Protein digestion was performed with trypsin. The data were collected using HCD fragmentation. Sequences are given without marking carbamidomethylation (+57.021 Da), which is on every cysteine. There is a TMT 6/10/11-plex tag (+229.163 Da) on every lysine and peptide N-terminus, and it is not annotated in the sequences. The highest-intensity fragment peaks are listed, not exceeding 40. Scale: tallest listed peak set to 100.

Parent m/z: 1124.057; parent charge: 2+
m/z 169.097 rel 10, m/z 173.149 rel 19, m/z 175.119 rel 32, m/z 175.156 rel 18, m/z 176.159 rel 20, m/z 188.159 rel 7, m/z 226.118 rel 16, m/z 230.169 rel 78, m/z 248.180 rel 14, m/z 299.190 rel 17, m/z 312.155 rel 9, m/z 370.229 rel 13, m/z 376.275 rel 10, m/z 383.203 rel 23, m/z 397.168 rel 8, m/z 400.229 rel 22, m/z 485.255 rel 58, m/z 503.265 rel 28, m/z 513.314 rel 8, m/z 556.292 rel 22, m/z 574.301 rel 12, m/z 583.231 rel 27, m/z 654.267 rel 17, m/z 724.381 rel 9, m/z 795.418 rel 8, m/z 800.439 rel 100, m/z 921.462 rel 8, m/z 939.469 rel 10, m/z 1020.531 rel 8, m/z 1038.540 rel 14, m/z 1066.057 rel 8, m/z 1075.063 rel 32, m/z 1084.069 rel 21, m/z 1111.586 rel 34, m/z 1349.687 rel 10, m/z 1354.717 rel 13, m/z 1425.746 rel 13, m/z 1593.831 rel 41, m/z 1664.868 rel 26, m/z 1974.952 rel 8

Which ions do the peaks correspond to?
y1+ +R (175.119) | y3+ +PQ (400.229) | y4+ +L (513.314) | y6+ +WT (800.439) | y9+ +PVD (1111.586) | y9++ (556.292) | y12+ +GSV (1354.717) | y13+ +A (1425.746) | y15+ +PA (1593.831) | y16+ +A (1664.868) | b1+ +S(+79.97) (397.168) | b3+ +AD (583.231) | b4+ +A (654.267) | y3-NH3+ (383.203) | b2-H3PO4+ (370.229) | b3-H3PO4+ (485.255) | b6-H3PO4+ (724.381) | b7-H3PO4+ (795.418) | b9-H3PO4+ (939.469) | b10-H3PO4+ (1038.540) | b13-H3PO4+ (1349.687) | p-H3PO4++ (1075.063) | int(AP) (169.097) | int(PQ) (226.118) | int(PVD) (312.155) | intact tag (230.169)

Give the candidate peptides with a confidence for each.
S(+79.97)ADAPAAGSVPVDWTLPQR [confident]

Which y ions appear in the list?
y1, y3, y4, y6, y9, y12, y13, y15 and y16.